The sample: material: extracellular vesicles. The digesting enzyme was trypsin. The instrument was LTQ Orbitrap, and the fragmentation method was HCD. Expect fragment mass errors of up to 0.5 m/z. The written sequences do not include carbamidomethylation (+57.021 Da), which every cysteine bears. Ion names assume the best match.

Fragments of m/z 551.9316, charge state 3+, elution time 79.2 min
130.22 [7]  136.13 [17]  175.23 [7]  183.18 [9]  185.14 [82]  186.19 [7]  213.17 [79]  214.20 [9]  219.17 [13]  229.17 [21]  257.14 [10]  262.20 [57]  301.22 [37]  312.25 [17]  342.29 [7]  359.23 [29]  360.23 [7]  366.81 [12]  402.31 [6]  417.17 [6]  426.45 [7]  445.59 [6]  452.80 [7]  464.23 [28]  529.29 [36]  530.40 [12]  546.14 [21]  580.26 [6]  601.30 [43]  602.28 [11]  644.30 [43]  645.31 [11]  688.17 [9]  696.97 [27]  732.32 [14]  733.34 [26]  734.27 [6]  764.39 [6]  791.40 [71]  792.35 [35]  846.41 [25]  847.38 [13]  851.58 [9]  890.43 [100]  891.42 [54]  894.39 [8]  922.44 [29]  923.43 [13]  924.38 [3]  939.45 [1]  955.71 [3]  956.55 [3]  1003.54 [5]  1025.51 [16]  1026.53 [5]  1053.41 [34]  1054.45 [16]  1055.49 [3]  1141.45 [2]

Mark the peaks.
- 136.13: immonium Y
- 175.23: y1+
- 262.20: y2+
- 301.22: b5++ or y5++
- 359.23: y3-H2O+
- 366.81: y6++
- 402.31: y7++
- 417.17: b7-H2O++
- 426.45: b7++
- 445.59: y8++
- 452.80: b8-H2O++
- 464.23: y4+
- 546.14: precursor-H2O+++
- 601.30: y5+
- 602.28: y5+ M+1
- 696.97: b12++
- 732.32: y6+
- 764.39: b6+
- 851.58: b7+
- 890.43: y8+
- 891.42: y8+ M+1
- 922.44: b8+
- 923.43: b8+ M+1
- 1053.41: y9+
- 1054.45: y9+ M+1

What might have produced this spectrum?
* SFRPIYSAMHSDSR: 0.99

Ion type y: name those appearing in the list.
y1, y2, y4, y5, y6, y7, y8 and y9.

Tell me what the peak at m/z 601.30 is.
Peak at m/z 601.30, assigned y5+: the last 5 residues (HSDSR), charge 1+.

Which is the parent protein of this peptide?
Crystallin, beta A1b (cryba1b, Q6DGY4), residues 95 to 108.

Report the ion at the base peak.
The signal at m/z 890.43 corresponds to y8+, namely the last 8 residues (SAMHSDSR), charge 1+.